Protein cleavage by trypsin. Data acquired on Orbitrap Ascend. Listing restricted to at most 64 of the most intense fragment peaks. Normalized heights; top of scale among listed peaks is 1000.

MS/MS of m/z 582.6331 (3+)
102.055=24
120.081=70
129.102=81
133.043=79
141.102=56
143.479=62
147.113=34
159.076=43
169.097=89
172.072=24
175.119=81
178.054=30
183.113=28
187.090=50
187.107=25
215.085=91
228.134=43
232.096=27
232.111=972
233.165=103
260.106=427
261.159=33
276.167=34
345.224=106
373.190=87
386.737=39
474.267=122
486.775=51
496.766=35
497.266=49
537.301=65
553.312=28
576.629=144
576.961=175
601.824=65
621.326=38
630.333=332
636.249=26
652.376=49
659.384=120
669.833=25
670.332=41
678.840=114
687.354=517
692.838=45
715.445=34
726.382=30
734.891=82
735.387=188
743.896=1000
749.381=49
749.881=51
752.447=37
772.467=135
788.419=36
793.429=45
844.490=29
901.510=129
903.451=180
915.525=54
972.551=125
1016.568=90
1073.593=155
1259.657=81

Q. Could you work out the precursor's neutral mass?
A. 1744.877 Da, the result of (m/z minus 1.00728) times 3.

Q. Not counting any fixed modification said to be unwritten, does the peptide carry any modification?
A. Yes. Present: carbamidomethylation on C1 and carbamidomethylation on K11.

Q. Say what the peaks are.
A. 102.055: immonium E; 133.043: a1; 172.072: int. NG; 175.119: y1; 228.134: int. LN; 232.111: a2; 260.106: b2; 345.224: y3; 373.190: b3; 386.737: y6 2+; 474.267: y4; 486.775: y8 2+; 537.301: y9 2+; 576.629: precursor-H2O 3+; 576.961: precursor-NH3 3+; 601.824: y10 2+; 621.326: y11-H2O 2+; 630.333: y11 2+; 659.384: y5; 678.840: y12-NH3 2+; 687.354: y12 2+; 734.891: y13-H2O 2+; 735.387: y13-NH3 2+; 743.896: y13 2+; 772.467: y6; 793.429: y14 2+; 901.510: y7; 972.551: y8; 1073.593: y9; 1259.657: y11

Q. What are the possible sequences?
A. C(+57.02)VLNGETAEIK(+57.02)EGIR - very likely

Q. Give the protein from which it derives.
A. Condensin complex subunit 1 (dpy-28, Q9U2M1), residues 707 to 721.

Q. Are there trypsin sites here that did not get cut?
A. Missed cleavages: none.

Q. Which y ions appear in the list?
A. y1, y3, y4, y5, y6, y7, y8, y9, y10, y11, y12, y13 and y14.

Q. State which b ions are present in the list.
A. b2 and b3.